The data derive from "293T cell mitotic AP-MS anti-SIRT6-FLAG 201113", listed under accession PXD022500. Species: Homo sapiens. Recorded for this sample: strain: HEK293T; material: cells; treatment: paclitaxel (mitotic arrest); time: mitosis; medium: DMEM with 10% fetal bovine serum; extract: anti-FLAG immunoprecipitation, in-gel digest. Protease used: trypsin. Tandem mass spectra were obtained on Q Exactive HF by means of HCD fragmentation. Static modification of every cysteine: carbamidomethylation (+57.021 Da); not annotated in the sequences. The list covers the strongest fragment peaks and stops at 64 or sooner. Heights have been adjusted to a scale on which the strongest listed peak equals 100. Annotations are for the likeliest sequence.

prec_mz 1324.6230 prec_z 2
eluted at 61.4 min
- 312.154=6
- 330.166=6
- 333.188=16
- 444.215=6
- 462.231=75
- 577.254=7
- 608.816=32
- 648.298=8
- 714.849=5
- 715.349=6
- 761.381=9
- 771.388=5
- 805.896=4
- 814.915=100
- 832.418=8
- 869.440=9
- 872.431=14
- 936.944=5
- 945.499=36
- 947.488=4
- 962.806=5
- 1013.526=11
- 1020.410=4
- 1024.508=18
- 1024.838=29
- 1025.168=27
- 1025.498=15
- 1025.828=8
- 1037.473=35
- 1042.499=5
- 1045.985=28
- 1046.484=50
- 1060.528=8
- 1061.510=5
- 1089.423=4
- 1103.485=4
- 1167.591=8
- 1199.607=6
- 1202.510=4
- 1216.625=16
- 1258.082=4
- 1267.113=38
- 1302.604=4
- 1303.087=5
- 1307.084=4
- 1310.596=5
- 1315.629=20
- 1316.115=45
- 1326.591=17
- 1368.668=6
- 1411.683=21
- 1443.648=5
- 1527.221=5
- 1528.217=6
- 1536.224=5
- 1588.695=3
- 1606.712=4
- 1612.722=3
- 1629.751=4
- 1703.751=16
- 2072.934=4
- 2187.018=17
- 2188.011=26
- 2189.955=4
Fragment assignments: y3 at 333.188, y4 at 462.231, y5 at 577.254, y6 at 648.298, y7 at 761.381, y8 at 832.418, y9 at 945.499, y10 at 1060.528, y11 at 1216.625, y11^2 at 608.816, y13^2 at 714.849, y14^2 at 771.388, y15^2 at 814.915, y16^2 at 872.431, y17^2 at 936.944, y18^2 at 1045.985, y19^2 at 1103.485, y22^2 at 1267.113, b3 at 330.166, b8 at 1020.410, b13 at 1588.695, b14 at 1703.751, b19 at 2187.018, y4-18 at 444.215, y10-18 at 1042.499, y11-17 at 1199.607, y13-17 at 1411.683, y15-18^2 at 805.896, y18-18 at 2072.934, y18-17^2 at 1037.473, y19-18 at 2188.011, y22-18^2 at 1258.082, b3-18 at 312.154, b9-18 at 1089.423, b10-18 at 1202.510, prec-18^2 at 1315.629, prec-17^2 at 1316.115, y13^2 isotope at 715.349, y18^2 isotope at 1046.484
Putative peptide: DTILDW(+31.99)EDSLPDRDLALADEASR, probability 90%
Modified residues: dioxidation on W6 | Calculated mass: 2647.2249 Da | Share of listed intensity explained: 77% | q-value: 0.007 | Source protein: NAD-dependent protein deacylase sirtuin-6 (SIRT6, Q8N6T7) | Position in protein: 183-205 | Measured neutral mass: 2647.231 Da | Residues whose order the peaks leave open: T2-I3, P11-D12, A21-R23